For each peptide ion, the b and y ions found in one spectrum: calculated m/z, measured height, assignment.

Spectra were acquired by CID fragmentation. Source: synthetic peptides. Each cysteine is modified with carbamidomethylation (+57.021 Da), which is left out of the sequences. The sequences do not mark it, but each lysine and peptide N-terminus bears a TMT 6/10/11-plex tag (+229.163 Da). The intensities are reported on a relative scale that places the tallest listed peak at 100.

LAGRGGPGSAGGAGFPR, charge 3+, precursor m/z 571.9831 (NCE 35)
175.119 3 y1
272.172 6 y2
314.211 8 b4(2+)
343.254 11 b1
366.693 2 y8(2+)
371.232 6 b6(2+)
414.291 5 b2
419.240 4 y3
438.720 1 y10(2+)
448.269 4 b8(2+)
471.313 4 b3
476.262 8 y4
487.246 11 y11(2+)
491.785 6 b9(2+)
515.757 3 y12(2+)
527.304 8 b10(2+)
544.268 9 y13(2+)
547.299 8 y5
555.815 14 b11(2+)
584.325 10 b12(2+)
604.320 8 y6
619.844 15 b13(2+)
622.318 2 y14(2+)
627.414 1 b4
648.354 82 b14(2+)
650.829 7 y15(2+)
661.342 38 y7
684.435 1 b5
686.347 39 y16(2+)
721.889 100 b15(2+)
732.379 20 y8
741.457 2 b6
770.415 17 b16(2+)
819.411 9 y9
876.432 6 y10
973.485 3 y11
1030.506 3 y12
1087.528 6 y13
1295.702 2 b14

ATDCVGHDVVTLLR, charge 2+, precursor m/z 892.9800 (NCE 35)
288.203 2 y2
301.207 12 b1
401.287 7 y3
402.255 11 b2
476.782 1 y8(2+)
485.734 5 b7(2+)
502.335 12 y4
505.293 5 y9(2+)
517.282 98 b3
543.248 45 b8(2+)
554.827 1 y10(2+)
592.782 35 b9(2+)
601.403 11 y5
634.843 4 y11(2+)
642.316 18 b10(2+)
677.313 25 b4
692.840 8 b11(2+)
700.472 100 y6
742.880 12 y13(2+)
749.382 9 b12(2+)
776.381 25 b5
805.924 9 b13(2+)
815.499 31 y7
833.402 28 b6
952.557 19 y8
970.461 10 b7
1009.579 39 y9
1085.488 75 b8
1108.647 14 y10
1184.557 11 b9
1268.678 85 y11
1283.625 11 b10
1383.705 11 y12
1384.673 7 b11
1484.753 14 y13
1497.757 3 b12
1610.841 14 b13

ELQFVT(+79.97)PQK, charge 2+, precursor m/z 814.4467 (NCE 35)
359.213 5 b1
376.276 13 y1
472.297 6 b2
504.334 2 y2
514.773 2 y6(2+)
600.355 14 b3
601.387 100 y3
635.344 1 y8(2+)
747.424 11 b4
782.401 14 y4
846.492 12 b5
881.469 2 y5
1028.538 3 y6
1252.618 5 b8
1269.681 2 y8

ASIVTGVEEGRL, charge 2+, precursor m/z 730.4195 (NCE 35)
288.203 2 y2
301.207 21 b1
345.224 35 y3
388.239 29 b2
430.727 9 y8(2+)
474.267 47 y4
501.323 54 b3
580.320 1 y11(2+)
600.392 61 b4
603.310 9 y5
664.872 100 b11(2+)
701.440 33 b5
702.378 12 y6
758.461 31 b6
759.400 34 y7
857.529 43 b7
860.447 51 y8
959.516 58 y9
986.572 67 b8
1072.600 22 y10
1115.615 56 b9
1159.632 41 y11
1172.636 9 b10

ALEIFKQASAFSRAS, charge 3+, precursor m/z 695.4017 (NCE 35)
301.207 32 b1
414.291 29 b2
420.220 10 y4
543.334 81 b3
567.289 29 y5
580.876 74 b6(2+)
638.326 39 y6
641.359 39 y10(2+)
644.905 77 b7(2+)
656.418 45 b4
680.424 58 b8(2+)
714.893 39 y11(2+)
723.940 90 b9(2+)
725.358 55 y7
759.458 97 b10(2+)
771.435 65 y12(2+)
796.395 45 y8
803.486 19 b5
832.992 39 b11(2+)
835.957 68 y13(2+)
876.508 58 b12(2+)
892.499 100 y14(2+)
924.453 39 y9
1428.780 3 y11

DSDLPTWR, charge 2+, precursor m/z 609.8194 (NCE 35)
175.119 1 y1
345.197 6 b1
361.198 1 y2
432.229 2 b2
547.256 100 b3
559.299 7 y4
660.340 14 b4
672.383 94 y5
787.410 1 y6
858.441 8 b6
874.442 6 y7
1044.520 2 b7

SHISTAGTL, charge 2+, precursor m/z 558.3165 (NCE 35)
233.150 2 y2
290.171 1 y3
327.692 2 b4(2+)
378.216 4 b5(2+)
400.219 3 y8(2+)
413.735 10 b6(2+)
442.245 26 b7(2+)
454.261 5 b2
462.256 3 y5
492.769 40 b8(2+)
549.288 100 y6
567.345 8 b3
654.377 7 b4
662.372 1 y7
755.425 6 b5
826.462 7 b6
883.484 5 b7